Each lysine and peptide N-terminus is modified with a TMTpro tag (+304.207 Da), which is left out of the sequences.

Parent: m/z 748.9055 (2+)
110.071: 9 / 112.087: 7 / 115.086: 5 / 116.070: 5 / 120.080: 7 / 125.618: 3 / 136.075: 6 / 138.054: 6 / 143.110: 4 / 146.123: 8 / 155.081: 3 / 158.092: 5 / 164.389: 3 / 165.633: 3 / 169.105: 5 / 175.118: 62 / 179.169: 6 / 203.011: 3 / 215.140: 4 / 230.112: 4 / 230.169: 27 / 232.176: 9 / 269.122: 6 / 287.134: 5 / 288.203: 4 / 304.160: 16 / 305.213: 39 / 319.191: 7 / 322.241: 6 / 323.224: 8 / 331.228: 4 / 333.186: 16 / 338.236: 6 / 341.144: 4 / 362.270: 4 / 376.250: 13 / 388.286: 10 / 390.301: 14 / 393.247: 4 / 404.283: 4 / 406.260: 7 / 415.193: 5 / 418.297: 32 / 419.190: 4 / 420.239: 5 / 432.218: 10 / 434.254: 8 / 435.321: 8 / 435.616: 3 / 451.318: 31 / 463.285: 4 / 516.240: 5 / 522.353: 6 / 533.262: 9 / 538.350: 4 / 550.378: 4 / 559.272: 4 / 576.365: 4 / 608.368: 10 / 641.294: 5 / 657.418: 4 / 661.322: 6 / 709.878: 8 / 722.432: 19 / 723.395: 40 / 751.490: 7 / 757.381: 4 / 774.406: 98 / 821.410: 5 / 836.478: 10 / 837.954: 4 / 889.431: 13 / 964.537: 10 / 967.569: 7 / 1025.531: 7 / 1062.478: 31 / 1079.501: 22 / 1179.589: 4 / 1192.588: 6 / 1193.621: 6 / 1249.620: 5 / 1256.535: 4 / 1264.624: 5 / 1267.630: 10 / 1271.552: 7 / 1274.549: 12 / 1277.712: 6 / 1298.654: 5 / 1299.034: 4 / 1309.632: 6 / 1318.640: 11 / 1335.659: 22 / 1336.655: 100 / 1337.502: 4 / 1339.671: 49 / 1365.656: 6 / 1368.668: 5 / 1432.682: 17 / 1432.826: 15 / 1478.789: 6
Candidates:
#1 IW(+3.99)DLQTGAER	90%
PTMs: oxidation to kynurenine on W2; Elemental formula: C59[13C]7H106N16[15N]2O21; Calculated monoisotopic mass: 1495.7955 Da; Precursor mass error: +0.6 ppm; Matched intensity: 40%; Bonds covered: 8 of 9; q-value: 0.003; Taxon: Mus musculus; Neutral mass: 1495.796 Da; Order not fixed by the main ion series: G7-A8
Assignments: 112.087: imm(R-NH3), 158.092: y1-NH3+, 175.118: y1+, 230.112: int. TGA, 287.134: y2-NH3+, 304.160: y2+, 305.213: cleaved tag, 390.301: a1+, 415.193: y4-NH3+, 418.297: b1+, 419.190: int. W(+3.99)DL, 432.218: y4+, 516.240: y5-NH3+, 533.262: y5+, 608.368: b2+, 661.322: y6+, 723.395: b3+, 757.381: y7-NH3+, 774.406: y7+, 836.478: b4+, 889.431: y8+, 964.537: b5+, 1062.478: y9-NH3+, 1079.501: y9+

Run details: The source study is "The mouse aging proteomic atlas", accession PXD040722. Material from Mus musculus was analysed. Sample details: strain: C57BL/6J; genotype: wild type; mixed in run: ages 6, 15, 24 and 30 months. The proteins were cleaved with trypsin. Data acquired on Orbitrap Fusion Lumos.